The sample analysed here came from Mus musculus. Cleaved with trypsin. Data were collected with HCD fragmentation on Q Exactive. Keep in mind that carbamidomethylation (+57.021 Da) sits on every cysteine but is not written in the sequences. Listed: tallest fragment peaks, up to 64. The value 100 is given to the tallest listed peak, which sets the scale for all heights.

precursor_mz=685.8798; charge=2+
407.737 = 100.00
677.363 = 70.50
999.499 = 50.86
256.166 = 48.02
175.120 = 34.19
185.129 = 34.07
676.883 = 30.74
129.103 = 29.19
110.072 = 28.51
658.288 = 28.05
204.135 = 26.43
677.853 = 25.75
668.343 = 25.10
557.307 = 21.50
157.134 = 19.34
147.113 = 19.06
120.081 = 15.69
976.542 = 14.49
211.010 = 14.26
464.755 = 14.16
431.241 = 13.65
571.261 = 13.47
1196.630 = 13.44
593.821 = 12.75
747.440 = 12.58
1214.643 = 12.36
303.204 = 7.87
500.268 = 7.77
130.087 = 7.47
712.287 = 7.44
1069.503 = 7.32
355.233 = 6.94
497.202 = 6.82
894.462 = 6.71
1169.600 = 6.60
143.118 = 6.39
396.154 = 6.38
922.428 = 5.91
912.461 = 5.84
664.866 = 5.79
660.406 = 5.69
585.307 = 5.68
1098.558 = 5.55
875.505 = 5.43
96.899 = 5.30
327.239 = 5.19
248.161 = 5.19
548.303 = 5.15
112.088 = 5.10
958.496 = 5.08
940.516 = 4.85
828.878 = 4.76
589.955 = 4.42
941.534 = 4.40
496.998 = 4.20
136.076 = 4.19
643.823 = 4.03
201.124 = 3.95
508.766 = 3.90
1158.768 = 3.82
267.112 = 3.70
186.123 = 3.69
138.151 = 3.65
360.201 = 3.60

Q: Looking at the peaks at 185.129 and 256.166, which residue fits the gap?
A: A residue mass of 71.037, that of alanine (A), matches the observed gap of 71.037.

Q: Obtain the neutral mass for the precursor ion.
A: 1369.745 Da, the result of (m/z minus 1.00728) times 2.

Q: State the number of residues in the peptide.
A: 13 amino acid residues.

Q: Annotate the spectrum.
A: y1 = 175.12, y3 = 360.20, y4 = 431.24, y7²⁺ = 407.74, y9²⁺ = 508.77, y11²⁺ = 593.82, b2 = 185.13, b3 = 256.17, b4 = 355.23, b9 = 940.52, b12 = 1196.63, y8-NH3 = 912.46, y9-NH3 = 999.50, y10-NH3 = 1098.56, y11-NH3 = 1169.60, y11-NH3²⁺ = 585.31, a2 = 157.13, a4 = 327.24, precursor-H2O²⁺ = 676.88, precursor-NH3²⁺ = 677.36, Imm-R-NH3 = 112.09

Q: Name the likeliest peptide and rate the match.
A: ALAVSDLNRAGQR (0.99)

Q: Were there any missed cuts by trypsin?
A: Yes, 1: after R9.

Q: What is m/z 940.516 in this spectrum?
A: You are looking at b9 at m/z 940.516, which corresponds to the first 9 residues (ALAVSDLNR), charge 1+.

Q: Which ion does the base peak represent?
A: The ion y7²⁺ accounts for m/z 407.737: the last 7 residues (LNRAGQR), charge 2+.

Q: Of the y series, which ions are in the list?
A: y1, y3, y4, y7, y9 and y11.